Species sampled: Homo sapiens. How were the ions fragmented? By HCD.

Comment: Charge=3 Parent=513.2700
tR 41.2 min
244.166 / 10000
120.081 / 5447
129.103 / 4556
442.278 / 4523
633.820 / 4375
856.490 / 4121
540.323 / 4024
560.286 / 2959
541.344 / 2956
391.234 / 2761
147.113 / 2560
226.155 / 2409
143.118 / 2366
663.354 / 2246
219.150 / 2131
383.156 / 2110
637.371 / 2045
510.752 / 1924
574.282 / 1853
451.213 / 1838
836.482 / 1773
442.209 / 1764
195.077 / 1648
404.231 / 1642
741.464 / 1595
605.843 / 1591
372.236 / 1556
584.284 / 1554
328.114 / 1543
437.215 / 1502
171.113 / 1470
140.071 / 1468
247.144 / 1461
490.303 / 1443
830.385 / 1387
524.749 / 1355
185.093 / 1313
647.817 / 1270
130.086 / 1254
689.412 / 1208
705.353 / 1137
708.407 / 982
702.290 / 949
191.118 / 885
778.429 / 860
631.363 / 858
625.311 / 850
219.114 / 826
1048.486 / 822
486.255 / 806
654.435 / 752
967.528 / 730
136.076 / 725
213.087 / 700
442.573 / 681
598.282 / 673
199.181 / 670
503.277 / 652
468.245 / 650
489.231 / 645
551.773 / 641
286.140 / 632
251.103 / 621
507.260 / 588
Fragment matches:
y1 +K 147.113
y2 +P 244.166
y3 +F 391.234
y4 +V 490.303
y5 +F 637.371
y6 +A 708.407
y9^2+ +SRK 540.323
y10^2+ +M 605.843
y10^3+ 404.231
y11^2+ +D 663.354
y11^3+ 442.573
b2 +[Gln->pyro-Glu]-QT 213.087
b3 +D 328.114
b6 +MSR 702.290
b7 +K 830.385
b8^2+ +A 451.213
b9 +F 1048.486
b9^2+ 524.749
b10^2+ +V 574.282
b11^2+ +F 647.817
y1-18 129.103
y1-17 130.086
y2-18 226.155
b2-18 195.077
b8-18^2+ 442.209
a2 185.093
precursor-18^3+ 507.260
internal-AF-28 191.118
internal-AF 219.114
internal-FV-28 219.150
internal-FV 247.144
internal-SRK 372.236
internal-MSRK 503.277
Imm-F 120.081
ID: [Gln->pyro-Glu]-QTDMSRKAFVFPK
Chance of being right: 90%
Molecular formula: C70H108N18O19S | Precursor mass error: +8.0 ppm | Protein match: C-reactive protein (CRP, P02741) | Protein's organism: Homo sapiens | Neutral mass: 1536.788 Da | Order taken from the database: Q1-T2, S5-R6